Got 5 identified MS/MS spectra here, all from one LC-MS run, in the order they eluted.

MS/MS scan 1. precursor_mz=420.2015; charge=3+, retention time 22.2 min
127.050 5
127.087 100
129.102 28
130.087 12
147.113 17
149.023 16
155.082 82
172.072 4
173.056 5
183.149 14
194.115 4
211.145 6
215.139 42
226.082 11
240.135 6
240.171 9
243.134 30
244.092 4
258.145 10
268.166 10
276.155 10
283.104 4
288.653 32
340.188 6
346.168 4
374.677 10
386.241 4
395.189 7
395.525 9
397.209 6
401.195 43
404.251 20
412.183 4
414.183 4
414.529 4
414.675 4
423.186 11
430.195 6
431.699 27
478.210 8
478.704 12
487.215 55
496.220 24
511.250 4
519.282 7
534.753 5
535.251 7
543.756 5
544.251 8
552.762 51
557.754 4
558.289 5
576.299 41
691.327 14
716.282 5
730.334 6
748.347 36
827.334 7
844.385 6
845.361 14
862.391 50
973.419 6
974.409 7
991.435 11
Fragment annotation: 127.09 a2 | 129.10 y1-H2O | 130.09 y1-NH3 | 147.11 y1 | 155.08 b2 | 172.07 internal-NG | 173.06 internal-GD | 183.15 internal-PL-CO | 194.12 y3-NH3^2+ | 211.15 internal-PL | 215.14 internal-LE-CO | 226.08 internal-EN-H2O | 240.17 a3 | 243.13 internal-LE | 244.09 internal-EN | 258.15 y2-H2O | 268.17 b3 | 276.16 y2 | 288.65 y5^2+ | 340.19 internal-PLE | 346.17 y6^2+ | 374.68 y7^2+ | 386.24 y3-H2O | 397.21 b4 | 401.20 y11^3+ | 404.25 y3 | 414.53 precursor-NH3^3+ | 423.19 y8-NH3^2+ | 430.20 internal-GDKE | 431.70 y8^2+ | 487.22 y9-H2O^2+ | 496.22 y9^2+ | 511.25 b5 | 519.28 y4 | 543.76 y10-H2O^2+ | 544.25 y10-NH3^2+ | 552.76 y10^2+ | 558.29 y5-H2O | 576.30 y5 | 691.33 y6 | 730.33 y7-H2O | 748.35 y7 | 844.39 y8-H2O | 845.36 y8-NH3 | 862.39 y8 | 973.42 y9-H2O | 974.41 y9-NH3 | 991.44 y9
Sequence: GPLENGDGDKEK
Conf.: 99%
Intensity explained: 89%

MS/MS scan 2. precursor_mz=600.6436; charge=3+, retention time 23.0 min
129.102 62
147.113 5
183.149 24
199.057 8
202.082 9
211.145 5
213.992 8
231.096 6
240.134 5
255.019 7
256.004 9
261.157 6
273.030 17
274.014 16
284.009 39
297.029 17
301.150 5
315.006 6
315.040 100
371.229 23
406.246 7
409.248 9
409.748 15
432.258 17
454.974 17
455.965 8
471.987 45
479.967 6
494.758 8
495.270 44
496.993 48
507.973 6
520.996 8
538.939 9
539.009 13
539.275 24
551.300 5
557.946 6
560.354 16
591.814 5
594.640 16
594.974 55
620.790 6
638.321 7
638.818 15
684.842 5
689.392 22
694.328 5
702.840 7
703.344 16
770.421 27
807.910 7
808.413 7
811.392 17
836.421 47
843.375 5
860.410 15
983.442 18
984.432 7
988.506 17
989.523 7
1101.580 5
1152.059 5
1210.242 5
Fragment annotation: 301.15 internal-GDK | 409.25 y7^2+ | 432.26 y4 | 495.27 y9^2+ | 538.94 y15^3+ | 557.95 y16^3+ | 560.35 y5 | 594.64 precursor-H2O^3+ | 594.97 precursor-NH3^3+ | 620.79 b12^2+ | 638.32 y12^2+ | 684.84 b13^2+ | 689.39 y6 | 694.33 y13-NH3^2+ | 702.84 y13^2+ | 807.91 y15^2+ | 808.41 y15^2+ isotope | 811.39 b8 | 836.42 y16^2+ | 983.44 b10 | 989.52 y9
Sequence: KGPLENGDGDKEKTGVR
Conf.: 99%
Intensity explained: 32%

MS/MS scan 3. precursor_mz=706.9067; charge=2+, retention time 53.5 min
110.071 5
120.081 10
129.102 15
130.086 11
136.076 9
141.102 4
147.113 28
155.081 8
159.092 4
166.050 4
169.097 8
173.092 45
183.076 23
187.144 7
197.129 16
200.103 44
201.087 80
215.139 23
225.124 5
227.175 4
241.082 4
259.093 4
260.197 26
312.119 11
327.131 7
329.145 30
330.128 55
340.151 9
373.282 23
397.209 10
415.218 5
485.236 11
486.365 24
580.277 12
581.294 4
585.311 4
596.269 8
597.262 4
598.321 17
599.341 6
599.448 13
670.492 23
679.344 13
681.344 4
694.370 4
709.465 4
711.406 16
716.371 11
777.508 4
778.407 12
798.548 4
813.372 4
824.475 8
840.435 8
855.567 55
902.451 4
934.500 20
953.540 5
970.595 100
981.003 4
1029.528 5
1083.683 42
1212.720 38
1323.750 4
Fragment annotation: 129.10 y1-H2O | 130.09 y1-NH3 | 147.11 y1 | 183.08 b2-NH3 | 200.10 b2 | 227.18 internal-LL | 260.20 y2 | 312.12 b3-NH3 | 329.15 b3 | 373.28 y3 | 486.37 y4 | 596.27 b6-H2O | 599.45 y5 | 670.49 y6 | 798.55 y7 | 813.37 b8 | 855.57 y8 | 970.60 y9 | 1083.68 y10 | 1212.72 y11 | 1323.75 y12-NH3
Sequence: AQEIDGQALLLLK selected as M+1
Conf.: 90%
Intensity explained: 51%

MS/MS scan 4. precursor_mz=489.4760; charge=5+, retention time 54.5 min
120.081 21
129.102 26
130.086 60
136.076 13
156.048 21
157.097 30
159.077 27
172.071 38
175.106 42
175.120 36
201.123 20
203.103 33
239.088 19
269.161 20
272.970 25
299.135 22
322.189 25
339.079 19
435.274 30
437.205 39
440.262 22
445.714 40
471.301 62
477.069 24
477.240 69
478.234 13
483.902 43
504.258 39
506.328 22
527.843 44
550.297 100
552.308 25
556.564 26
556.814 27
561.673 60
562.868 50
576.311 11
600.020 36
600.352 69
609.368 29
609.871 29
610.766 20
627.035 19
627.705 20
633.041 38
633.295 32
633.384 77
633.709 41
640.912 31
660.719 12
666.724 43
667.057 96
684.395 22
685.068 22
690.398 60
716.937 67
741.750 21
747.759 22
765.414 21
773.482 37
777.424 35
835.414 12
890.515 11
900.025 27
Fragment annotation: 136.08 imm Y | 175.11 a2 | 175.12 y1 | 203.10 b2 | 471.30 y8^2+ | 527.84 y9^2+ | 561.67 y14^3+ | 600.02 y15^3+ | 600.35 y15^3+ isotope | 609.37 y10^2+ | 609.87 y10^2+ isotope | 633.04 y16^3+ | 666.72 y17^3+ | 667.06 y17^3+ isotope | 690.40 y18^3+ | 716.94 y12^2+ | 773.48 y13^2+ | 890.52 y15-H2O^2+
Sequence: TTGNATVDHLSKYLALRIALER selected as M+1
Conf.: 90%
Intensity explained: 37%

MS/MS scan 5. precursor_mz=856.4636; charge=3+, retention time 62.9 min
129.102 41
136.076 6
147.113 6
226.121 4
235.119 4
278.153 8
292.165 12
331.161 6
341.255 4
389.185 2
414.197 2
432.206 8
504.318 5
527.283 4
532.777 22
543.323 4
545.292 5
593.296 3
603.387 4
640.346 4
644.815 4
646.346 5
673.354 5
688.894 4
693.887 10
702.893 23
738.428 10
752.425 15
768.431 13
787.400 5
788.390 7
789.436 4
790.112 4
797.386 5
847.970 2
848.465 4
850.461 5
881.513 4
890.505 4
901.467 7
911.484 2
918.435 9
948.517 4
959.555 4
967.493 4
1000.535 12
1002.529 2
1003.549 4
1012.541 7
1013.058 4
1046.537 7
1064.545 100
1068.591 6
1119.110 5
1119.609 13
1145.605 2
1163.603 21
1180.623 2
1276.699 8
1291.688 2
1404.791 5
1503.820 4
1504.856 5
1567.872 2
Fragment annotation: 129.10 y1-H2O | 136.08 imm Y | 147.11 y1 | 278.15 y2 | 292.17 internal-YK | 331.16 b3 | 341.26 internal-KLV | 389.19 y3-H2O | 414.20 b4-H2O | 432.21 b4 | 504.32 internal-IVYK | 527.28 b5-H2O | 532.78 y9^2+ | 545.29 b5 | 646.35 b11^2+ | 673.35 b6 | 693.89 b12-H2O^2+ | 702.89 b12^2+ | 752.43 b13^2+ | 788.39 b7 | 797.39 y6 | 850.46 precursor-H2O^3+ | 881.51 y15-H2O^2+ | 890.51 y15^2+ | 901.47 b8 | 959.56 b17^2+ | 967.49 y8 | 1000.54 b9 | 1003.55 y17-NH3^2+ | 1046.54 y9-H2O | 1064.55 y9 | 1068.59 y18^2+ | 1119.11 y19^2+ | 1145.61 b20^2+ | 1163.60 b10 | 1276.70 y11 | 1291.69 b11 | 1404.79 b12 | 1503.82 b13 | 1567.87 y13
Sequence: SDKTLQDIVYKLVPGLFKDEMK
Conf.: 99%
Intensity explained: 77%

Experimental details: Derived from Homo sapiens. Digestion of the proteins employed trypsin. Fragmentation method: HCD.